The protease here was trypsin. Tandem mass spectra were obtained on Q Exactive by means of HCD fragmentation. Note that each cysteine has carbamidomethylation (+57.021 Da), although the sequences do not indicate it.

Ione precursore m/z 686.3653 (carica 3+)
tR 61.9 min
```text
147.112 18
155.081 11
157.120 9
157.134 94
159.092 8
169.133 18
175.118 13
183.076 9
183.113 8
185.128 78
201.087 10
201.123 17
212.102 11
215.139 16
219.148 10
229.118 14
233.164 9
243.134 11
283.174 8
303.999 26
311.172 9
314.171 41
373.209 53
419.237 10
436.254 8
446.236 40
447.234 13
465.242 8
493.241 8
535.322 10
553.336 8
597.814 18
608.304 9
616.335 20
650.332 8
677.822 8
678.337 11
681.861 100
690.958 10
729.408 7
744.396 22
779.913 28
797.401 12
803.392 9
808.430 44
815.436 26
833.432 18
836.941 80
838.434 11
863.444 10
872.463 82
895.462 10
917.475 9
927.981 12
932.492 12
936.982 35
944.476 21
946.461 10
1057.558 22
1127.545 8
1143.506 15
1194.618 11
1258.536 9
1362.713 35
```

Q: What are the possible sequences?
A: ALEAGGPVPAHLEAGAGLPSSR - 99%

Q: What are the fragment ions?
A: 155.081 (int GP); 157.134 (a2); 175.118 (y1); 183.076 (int EA-H2O); 185.128 (b2); 201.087 (int EA); 212.102 (int GGP); 215.139 (int LE-CO); 243.134 (int LE); 311.172 (int GGPV); 314.171 (b3); 419.237 (int PAHL); 446.236 (y4); 597.814 (y12^2); 616.335 (y6); 681.861 (y14^2); 744.396 (y8); 779.913 (y16^2); 808.430 (y17^2); 815.436 (y9); 836.941 (y18^2); 863.444 (y19-H2O^2); 872.463 (y19^2); 927.981 (y20-H2O^2); 936.982 (y20^2); 944.476 (y10); 1057.558 (y11); 1194.618 (y12); 1362.713 (y14)

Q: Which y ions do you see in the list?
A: y1, y4, y6, y8, y9, y10, y11, y12, y14, y16, y17, y18, y19 and y20.

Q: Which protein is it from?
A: Mitotic spindle assembly checkpoint protein MAD1 (MAD1L1, A0A3Q1MWV1), residues 639 to 660.